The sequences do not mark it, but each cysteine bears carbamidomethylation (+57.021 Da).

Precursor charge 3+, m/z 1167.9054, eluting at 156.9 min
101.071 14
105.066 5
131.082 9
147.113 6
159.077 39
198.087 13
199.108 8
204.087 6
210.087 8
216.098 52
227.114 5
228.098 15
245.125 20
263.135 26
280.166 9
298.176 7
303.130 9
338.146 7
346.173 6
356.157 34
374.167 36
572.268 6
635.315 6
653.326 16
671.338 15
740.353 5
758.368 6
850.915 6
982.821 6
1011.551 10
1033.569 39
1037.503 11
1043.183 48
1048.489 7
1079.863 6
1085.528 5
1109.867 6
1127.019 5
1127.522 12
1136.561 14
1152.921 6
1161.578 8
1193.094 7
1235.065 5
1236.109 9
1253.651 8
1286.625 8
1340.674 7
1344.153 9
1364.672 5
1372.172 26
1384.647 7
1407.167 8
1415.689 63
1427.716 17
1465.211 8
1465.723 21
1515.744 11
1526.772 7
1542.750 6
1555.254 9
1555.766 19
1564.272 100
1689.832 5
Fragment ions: 101.071 [Q immonium], 131.082 [a2], 147.113 [y1], 159.077 [b2], 198.087 [SQ-H2O internal], 199.108 [PT internal], 216.098 [SQ internal], 228.098 [b3-H2O], 280.166 [PTV-H2O internal], 298.176 [PTV internal], 303.130 [SSQ internal], 346.173 [a4], 356.157 [b4-H2O], 374.167 [b4], 572.268 [b6], 653.326 [b7-H2O], 671.338 [b7], 740.353 [b8-H2O], 758.368 [b8], 1033.569 [y9], 1037.503 [b20++], 1085.528 [y19++], 1236.109 [y22++], 1253.651 [y11], 1340.674 [y12], 1372.172 [y25++], 1407.167 [y26-NH3++], 1415.689 [y26++], 1427.716 [y13], 1465.211 [y27++], 1465.723 [y27++ isotope], 1515.744 [y28++], 1526.772 [y14], 1555.254 [y29-H2O++], 1555.766 [y29-NH3++], 1564.272 [y29++]
First choice: ASSQPTVSGNTSLTTNHQYVSSGYPSLQNSFIK at M+1
Probability: 90%
Other possibilities: nothing close
Calculated mass: 3499.6856 Da | Share of listed intensity explained: 71% | Bond coverage: 14 of 32 | Protein: Protein transport protein Sec24A (SEC24A, O95486) | Protein positions: 155-187 | Taxon: Homo sapiens | Measured neutral mass: 3500.694 Da (M+1 peak)

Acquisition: The sample material stems from Homo sapiens. Conditions of this sample: material: cells; strain: 143B.TK- and its rho0 derivative (mixed); method: SILAC labelling, Q Exactive; silac mix: rho0 cells versus parental 143B.TK- cells. Proteolytic enzyme: trypsin. How were the ions fragmented? By HCD.